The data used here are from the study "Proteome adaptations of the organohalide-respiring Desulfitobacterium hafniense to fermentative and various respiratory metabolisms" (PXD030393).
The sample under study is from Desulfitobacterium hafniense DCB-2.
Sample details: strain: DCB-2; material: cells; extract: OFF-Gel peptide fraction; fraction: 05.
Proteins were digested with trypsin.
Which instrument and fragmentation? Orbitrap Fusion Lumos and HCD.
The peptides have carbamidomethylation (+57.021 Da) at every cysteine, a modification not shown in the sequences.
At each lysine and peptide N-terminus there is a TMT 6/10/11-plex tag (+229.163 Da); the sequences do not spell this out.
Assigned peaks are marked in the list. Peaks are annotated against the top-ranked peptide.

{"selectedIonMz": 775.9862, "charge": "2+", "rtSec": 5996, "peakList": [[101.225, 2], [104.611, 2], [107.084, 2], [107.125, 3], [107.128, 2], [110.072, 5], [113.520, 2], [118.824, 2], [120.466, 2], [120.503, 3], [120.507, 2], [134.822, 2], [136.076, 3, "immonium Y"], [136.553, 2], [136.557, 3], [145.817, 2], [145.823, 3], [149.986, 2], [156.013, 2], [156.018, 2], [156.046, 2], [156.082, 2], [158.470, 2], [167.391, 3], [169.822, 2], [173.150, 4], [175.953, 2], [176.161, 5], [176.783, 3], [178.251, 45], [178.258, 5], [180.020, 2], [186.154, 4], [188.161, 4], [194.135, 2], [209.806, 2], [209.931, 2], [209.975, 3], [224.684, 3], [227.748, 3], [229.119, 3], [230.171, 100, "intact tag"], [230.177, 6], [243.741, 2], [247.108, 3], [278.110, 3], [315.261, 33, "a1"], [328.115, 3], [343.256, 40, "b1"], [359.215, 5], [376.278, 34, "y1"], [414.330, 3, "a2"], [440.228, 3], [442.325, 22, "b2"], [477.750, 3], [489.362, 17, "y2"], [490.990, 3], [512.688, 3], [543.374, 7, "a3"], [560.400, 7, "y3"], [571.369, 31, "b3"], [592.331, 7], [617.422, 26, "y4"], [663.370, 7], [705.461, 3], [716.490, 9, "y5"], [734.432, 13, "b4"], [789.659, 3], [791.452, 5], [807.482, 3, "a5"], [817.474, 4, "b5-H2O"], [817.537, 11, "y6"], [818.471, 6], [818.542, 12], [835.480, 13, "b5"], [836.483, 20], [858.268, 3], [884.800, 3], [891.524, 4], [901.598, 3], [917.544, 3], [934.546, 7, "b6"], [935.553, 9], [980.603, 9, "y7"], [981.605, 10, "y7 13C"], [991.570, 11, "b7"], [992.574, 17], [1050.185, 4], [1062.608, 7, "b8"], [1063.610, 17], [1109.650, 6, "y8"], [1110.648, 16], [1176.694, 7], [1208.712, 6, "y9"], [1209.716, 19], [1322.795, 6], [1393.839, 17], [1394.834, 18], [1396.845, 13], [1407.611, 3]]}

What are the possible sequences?
  IVEYTVGALK (confidence 99%)

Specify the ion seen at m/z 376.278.
Identity of m/z 376.278: y1 - the last residue (K), charge 1+.

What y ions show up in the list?
y1, y2, y3, y4, y5, y6, y7, y8 and y9.